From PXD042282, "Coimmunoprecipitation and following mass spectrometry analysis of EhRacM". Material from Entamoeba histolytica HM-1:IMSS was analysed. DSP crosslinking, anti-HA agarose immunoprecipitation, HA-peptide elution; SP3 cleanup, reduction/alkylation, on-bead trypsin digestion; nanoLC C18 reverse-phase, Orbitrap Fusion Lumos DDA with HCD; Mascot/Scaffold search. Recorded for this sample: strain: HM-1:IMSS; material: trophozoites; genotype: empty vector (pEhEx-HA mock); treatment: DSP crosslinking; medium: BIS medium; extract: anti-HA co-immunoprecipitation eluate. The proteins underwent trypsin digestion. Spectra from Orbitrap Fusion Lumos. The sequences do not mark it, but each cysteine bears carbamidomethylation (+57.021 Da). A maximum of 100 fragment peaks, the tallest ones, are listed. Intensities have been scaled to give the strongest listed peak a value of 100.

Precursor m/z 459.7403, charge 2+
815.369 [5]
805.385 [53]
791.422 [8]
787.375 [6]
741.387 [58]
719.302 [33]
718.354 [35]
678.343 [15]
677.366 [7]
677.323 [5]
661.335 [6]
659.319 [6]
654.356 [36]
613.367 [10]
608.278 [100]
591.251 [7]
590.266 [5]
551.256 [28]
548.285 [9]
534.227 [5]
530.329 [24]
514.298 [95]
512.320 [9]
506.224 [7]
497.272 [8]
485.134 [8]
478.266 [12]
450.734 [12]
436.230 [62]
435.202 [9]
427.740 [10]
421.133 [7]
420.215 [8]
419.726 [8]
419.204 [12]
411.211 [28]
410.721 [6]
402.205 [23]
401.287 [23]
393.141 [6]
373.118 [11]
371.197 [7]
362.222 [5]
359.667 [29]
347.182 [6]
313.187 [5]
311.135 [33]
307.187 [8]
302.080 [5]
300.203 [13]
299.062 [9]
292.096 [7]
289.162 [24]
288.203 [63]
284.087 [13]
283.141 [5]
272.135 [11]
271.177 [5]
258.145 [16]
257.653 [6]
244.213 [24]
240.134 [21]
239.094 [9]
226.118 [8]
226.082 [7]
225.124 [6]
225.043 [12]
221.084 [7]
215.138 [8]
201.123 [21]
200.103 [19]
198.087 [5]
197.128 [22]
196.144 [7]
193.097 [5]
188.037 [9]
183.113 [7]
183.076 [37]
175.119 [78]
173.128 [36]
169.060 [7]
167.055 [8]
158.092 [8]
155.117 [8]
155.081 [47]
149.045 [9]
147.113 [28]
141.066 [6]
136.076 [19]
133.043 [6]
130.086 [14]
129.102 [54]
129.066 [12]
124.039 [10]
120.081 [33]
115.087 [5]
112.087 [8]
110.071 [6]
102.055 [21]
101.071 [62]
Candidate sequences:
1. LSGM(ox)PELR (confidence 0.99)
Molecular formula: C38H67N11O13S
Calculated mass: 917.4641 Da
Precursor error: +2.2 ppm
Observed mass: 917.466 Da
Residues the ladder does not order: P5-E6
Annotation: {"y4": 514.30, "y1": 175.12, "y2": 288.20, "y7-CH4SO": 741.39, "y7": 805.39, "a2": 173.13, "y6-CH4SO": 654.36, "y6": 718.35, "imm(E)": 102.06, "b2": 201.12, "b3-H2O": 240.13, "b3": 258.15, "prec-H2O++": 450.73, "prec-CH4SO++": 427.74, "y4-NH3": 497.27, "imm(R-NH3)": 112.09, "y1-NH3": 158.09, "internal SGM(ox)": 292.10, "b2-H2O": 183.11, "y5": 661.34, "y4++": 257.65, "y7-H2O": 787.38, "y2-NH3": 271.18}